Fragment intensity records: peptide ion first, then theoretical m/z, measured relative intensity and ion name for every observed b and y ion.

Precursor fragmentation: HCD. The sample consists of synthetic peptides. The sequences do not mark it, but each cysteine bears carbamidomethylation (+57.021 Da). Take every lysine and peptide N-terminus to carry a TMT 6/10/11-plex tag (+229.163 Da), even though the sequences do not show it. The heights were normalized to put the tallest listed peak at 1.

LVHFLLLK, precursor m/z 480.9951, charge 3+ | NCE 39
    290.194	1.00 (b3²⁺)
    343.254	0.25 (b1)
    363.729	0.48 (b4²⁺)
    376.276	0.58 (y1)
    420.271	0.09 (b5²⁺)
    442.323	0.93 (b2)
    476.813	0.02 (b6²⁺)
    489.360	0.73 (y2)
    579.382	0.93 (b3)
    602.444	0.62 (y3)
    715.528	0.26 (y4)
    726.450	0.09 (b4)
    839.534	0.02 (b5)
    862.596	0.05 (y5)

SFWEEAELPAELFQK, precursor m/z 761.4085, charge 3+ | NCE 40
    317.202	0.17 (b1)
    376.276	0.73 (y1)
    464.271	0.38 (b2)
    504.334	0.70 (y2)
    531.313	0.04 (y7²⁺)
    650.350	0.40 (b3)
    651.403	0.76 (y3)
    764.487	0.30 (y4)
    779.393	0.70 (b4)
    893.529	0.17 (y5)
    908.435	0.82 (b5)
    964.567	0.10 (y6)
    979.472	0.61 (b6)
    1061.619	0.38 (y7)
    1108.515	1.00 (b7)
    1221.599	0.21 (b8)

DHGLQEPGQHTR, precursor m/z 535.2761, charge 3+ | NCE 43
    175.119	0.16 (y1)
    241.632	0.84 (b2²⁺)
    270.142	0.66 (b3²⁺)
    276.167	0.09 (y2)
    326.684	0.12 (b4²⁺)
    345.197	0.43 (b1)
    348.183	0.12 (y6²⁺)
    390.714	0.11 (b5²⁺)
    413.226	0.12 (y3)
    482.256	0.26 (b2)
    539.278	0.99 (b3)
    541.284	0.11 (y4)
    598.306	0.35 (y5)
    652.362	0.38 (b4)
    695.358	1.00 (y6)
    780.420	0.10 (b5)
    824.401	0.10 (y7)
    909.463	0.05 (b6)
    952.460	0.07 (y8)

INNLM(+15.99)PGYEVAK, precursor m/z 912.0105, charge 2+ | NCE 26
    343.254	0.28 (b1)
    376.276	0.27 (y1)
    447.313	0.23 (y2)
    457.297	0.12 (b2)
    496.784	0.01 (y7²⁺)
    546.381	0.20 (y3)
    571.340	0.22 (b3)
    675.424	0.11 (y4)
    684.424	0.40 (b4)
    740.887	0.02 (y11²⁺)
    831.460	0.62 (b5)
    838.487	0.08 (y5)
    895.509	0.07 (y6)
    985.534	0.02 (b7)
    992.561	1.00 (y7)
    1139.597	0.14 (y8)
    1148.597	0.05 (b8)
    1252.681	0.05 (y9)
    1277.640	0.07 (b9)
    1366.724	0.03 (y10)
    1376.708	0.07 (b10)
    1447.745	0.07 (b11)
    1480.767	0.09 (y11)

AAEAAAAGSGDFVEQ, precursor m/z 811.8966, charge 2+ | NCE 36
    147.076	0.42 (y1)
    276.119	0.11 (y2)
    301.207	0.12 (b1)
    372.244	0.11 (b2)
    375.187	0.04 (y3)
    501.287	0.47 (b3)
    572.324	0.43 (b4)
    643.361	0.92 (b5)
    714.398	1.00 (b6)
    785.435	0.64 (b7)
    842.457	0.24 (b8)
    929.489	0.12 (b9)
    986.510	0.03 (b10)
    1101.537	0.65 (b11)
    1248.606	0.17 (b12)
    1347.674	0.05 (b13)

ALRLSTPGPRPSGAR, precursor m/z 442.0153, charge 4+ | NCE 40
    175.119	0.48 (y1)
    244.135	0.08 (y5²⁺)
    246.156	0.02 (y2)
    285.700	0.20 (b3²⁺)
    298.835	0.03 (y9³⁺)
    301.207	0.35 (b1)
    303.178	0.09 (y3)
    342.242	0.02 (b4²⁺)
    370.712	0.07 (y7²⁺)
    385.758	0.08 (b5²⁺)
    390.210	0.29 (y4)
    399.222	0.16 (y8²⁺)
    414.291	0.29 (b2)
    426.933	0.06 (b10³⁺)
    436.282	0.28 (b6²⁺)
    447.749	0.52 (y9²⁺)
    459.284	0.01 (b11³⁺)
    484.808	0.04 (b7²⁺)
    487.262	1.00 (y5)
    488.951	0.03 (y14³⁺)
    507.302	0.07 (b13³⁺)
    513.319	0.62 (b8²⁺)
    530.981	0.05 (b14³⁺)
    541.789	0.23 (y11²⁺)
    561.845	0.03 (b9²⁺)
    598.331	0.17 (y12²⁺)
    688.422	0.02 (b11²⁺)
    770.509	0.01 (b5)
    871.556	0.04 (b6)
    894.490	0.01 (y9)
    1025.630	0.02 (b8)

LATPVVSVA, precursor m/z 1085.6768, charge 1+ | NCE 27
    343.254	0.16 (b1)
    375.224	0.01 (y4)
    414.291	0.26 (b2)
    515.339	1.00 (b3)
    571.345	0.18 (y6)
    612.392	0.01 (b4)
    672.393	0.05 (y7)
    711.460	0.47 (b5)
    743.430	0.01 (y8)
    810.529	0.76 (b6)
    897.561	0.39 (b7)
    996.629	0.46 (b8)

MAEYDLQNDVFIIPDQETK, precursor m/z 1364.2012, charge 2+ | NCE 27
    361.211	0.05 (b1)
    376.276	0.08 (y1)
    432.248	0.03 (b2)
    477.323	0.07 (y2)
    561.290	0.08 (b3)
    606.366	0.04 (y3)
    724.354	0.06 (b4)
    734.425	0.22 (y4)
    839.381	0.20 (b5)
    849.452	0.03 (y5)
    946.504	1.00 (y6)
    952.465	0.08 (b6)
    1059.588	0.25 (y7)
    1080.523	0.08 (b7)
    1172.672	0.07 (y8)
    1194.566	0.02 (b8)
    1309.593	0.09 (b9)
    1319.741	0.09 (y9)
    1408.662	0.09 (b10)
    1418.809	0.05 (y10)
    1533.836	0.01 (y11)
    1555.730	0.04 (b11)
    1668.814	0.06 (b12)
    1781.898	0.07 (b13)